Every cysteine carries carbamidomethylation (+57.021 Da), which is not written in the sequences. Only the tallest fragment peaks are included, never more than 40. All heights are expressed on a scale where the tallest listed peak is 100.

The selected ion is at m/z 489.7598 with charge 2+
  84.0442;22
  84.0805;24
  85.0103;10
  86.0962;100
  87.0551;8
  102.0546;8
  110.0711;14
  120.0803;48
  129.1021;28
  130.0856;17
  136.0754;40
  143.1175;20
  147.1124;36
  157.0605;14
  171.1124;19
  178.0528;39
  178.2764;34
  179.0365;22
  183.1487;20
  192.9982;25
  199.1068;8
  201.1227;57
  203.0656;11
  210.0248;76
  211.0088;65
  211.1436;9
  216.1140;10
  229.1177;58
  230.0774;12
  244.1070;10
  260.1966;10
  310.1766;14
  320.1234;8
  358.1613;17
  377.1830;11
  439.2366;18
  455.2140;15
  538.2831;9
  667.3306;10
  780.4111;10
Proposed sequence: TPLEDLYK
Estimated confidence: 99%
Other contenders: nothing close
Elemental formula: C45H71N9O15 | Calculated monoisotopic mass: 977.5070 Da | Error: -2.0 ppm | Matched intensity: 40% | Cleavages seen: 6 of 7 | Protein match: Rab GDP dissociation inhibitor beta (GDI2, P50395) | Protein positions: 47-54 | Specificity: one end was not made by the enzyme | Residues the ladder does not order: D5-L6
Annotation:
147.1124 → y1
310.1766 → y2
538.2831 → y4
667.3306 → y5
780.4111 → y6
439.2366 → y7++
199.1068 → b2
129.1021 → y1-H2O
130.0856 → y1-NH3
171.1124 → a2
358.1613 → internal-LED
455.2140 → internal-PLED
84.0442 → immonium E-H2O
84.0805 → immonium K-NH3
86.0962 → immonium L/I
102.0546 → immonium E
136.0754 → immonium Y

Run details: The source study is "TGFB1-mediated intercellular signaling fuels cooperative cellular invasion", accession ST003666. The material is from Homo sapiens. Recorded for this sample: material: conditioned medium; strain: follower subpopulation. Protein cleavage by trypsin. Tandem mass spectra were obtained on Thermo Orbitrap Fusion Lumos Tribrid by means of HCD fragmentation.